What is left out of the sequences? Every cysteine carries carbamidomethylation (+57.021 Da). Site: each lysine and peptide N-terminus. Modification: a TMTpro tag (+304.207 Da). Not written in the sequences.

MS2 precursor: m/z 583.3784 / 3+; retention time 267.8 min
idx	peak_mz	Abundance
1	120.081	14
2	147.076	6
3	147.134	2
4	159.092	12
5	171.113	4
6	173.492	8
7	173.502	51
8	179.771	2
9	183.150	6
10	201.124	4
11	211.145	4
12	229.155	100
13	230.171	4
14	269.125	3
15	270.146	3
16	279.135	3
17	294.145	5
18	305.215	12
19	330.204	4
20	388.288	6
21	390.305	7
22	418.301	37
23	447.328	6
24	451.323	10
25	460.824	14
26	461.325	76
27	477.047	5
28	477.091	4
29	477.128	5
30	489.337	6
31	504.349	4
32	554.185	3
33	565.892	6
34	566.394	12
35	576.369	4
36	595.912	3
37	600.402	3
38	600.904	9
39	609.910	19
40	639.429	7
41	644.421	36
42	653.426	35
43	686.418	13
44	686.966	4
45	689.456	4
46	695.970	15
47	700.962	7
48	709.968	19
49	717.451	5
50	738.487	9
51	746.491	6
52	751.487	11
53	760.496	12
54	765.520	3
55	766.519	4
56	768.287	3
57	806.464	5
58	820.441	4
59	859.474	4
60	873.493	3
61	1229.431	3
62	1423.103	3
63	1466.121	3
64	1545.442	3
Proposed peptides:
* LAKPLSSLTPL	65%
* IAKPLSSLTPL	35%
Fragment assignments under the best match: 201.12 = int LS | 211.15 = y2-18 | 229.16 = y2 | 305.22 = cleaved tag | 330.20 = y3 | 390.31 = a1 | 418.30 = b1 | 461.33 = b3(2+) | 489.34 = b2 | 504.35 = int AK | 566.39 = b5(2+) | 600.90 = b6-18(2+) | 609.91 = b6(2+) | 644.42 = b7-18(2+) | 653.43 = b7(2+) | 700.96 = b8-18(2+) | 709.97 = b8(2+) | 751.49 = b9-18(2+) | 760.50 = b9(2+)

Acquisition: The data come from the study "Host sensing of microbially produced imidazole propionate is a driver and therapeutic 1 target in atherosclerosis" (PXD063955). The biological material was derived from Mus musculus. Protease used: trypsin. These are HCD spectra acquired on Orbitrap Fusion.